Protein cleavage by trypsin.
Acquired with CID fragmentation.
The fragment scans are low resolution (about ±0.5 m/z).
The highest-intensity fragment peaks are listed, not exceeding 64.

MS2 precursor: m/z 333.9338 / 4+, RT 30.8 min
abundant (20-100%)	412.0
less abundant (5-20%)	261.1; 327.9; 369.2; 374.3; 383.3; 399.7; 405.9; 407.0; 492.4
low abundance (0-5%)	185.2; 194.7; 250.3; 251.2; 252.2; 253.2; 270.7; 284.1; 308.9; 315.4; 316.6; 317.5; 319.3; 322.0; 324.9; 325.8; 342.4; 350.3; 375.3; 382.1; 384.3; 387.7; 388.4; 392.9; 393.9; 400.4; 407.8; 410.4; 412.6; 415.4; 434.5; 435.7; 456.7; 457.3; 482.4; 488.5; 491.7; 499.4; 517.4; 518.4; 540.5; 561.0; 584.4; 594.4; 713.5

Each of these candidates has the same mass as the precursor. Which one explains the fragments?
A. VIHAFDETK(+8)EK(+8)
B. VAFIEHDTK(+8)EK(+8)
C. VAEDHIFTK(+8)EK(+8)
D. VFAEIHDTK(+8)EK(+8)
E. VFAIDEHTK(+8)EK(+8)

Option A.

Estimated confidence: 0.99
Ion assignments: 261.1 = y4++; 350.3 = b3; 374.3 = y9+++ or y6-H2O++; 383.3 = y6++; 407.0 = b7++; 412.0 = y10+++; 456.7 = y7++; 492.4 = y8++; 561.0 = y9++